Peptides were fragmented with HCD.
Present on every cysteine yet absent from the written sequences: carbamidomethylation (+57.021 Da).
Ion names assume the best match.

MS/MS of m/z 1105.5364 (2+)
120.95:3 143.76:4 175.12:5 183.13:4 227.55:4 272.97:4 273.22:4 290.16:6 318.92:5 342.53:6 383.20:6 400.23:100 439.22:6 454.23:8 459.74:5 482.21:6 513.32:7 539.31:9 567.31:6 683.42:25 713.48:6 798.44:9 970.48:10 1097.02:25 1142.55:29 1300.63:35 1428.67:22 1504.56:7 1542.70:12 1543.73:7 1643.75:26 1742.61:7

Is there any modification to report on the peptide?
Yes (deamidation on N13).

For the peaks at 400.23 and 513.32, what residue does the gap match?
Peak-to-peak difference 113.09; matches leucine or isoleucine (L/I), residue mass 113.08.

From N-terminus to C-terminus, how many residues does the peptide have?
It has 22 residues.

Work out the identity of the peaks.
175.12 y1 +R | 400.23 y3 +PQ | 513.32 y4 +I | 683.42 y6 +GL | 798.44 y7 +D | 970.48 y9 +GD | 1142.55 y11 +GN(deam) | 1300.63 y13 +SA | 1428.67 y15 +GA | 1542.70 y16 +N | 1643.75 y17 +T | 454.23 b4 | 567.31 b5 +L | 383.20 y3-NH3 | 539.31 a5 | 1097.02 p-NH3(2+)

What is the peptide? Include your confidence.
LPENLTNGASAGN(deam)GDDGLIPQR, confident, 99%

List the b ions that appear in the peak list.
b4 and b5.

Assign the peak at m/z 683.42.
m/z 683.42: y6, the last 6 residues (GLIPQR), charge 1+.

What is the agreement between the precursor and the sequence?
The m/z should be 1105.5378 in theory, so the error is -1.3 ppm.

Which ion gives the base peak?
That peak, m/z 400.23, is y3: the last 3 residues (PQR), charge 1+.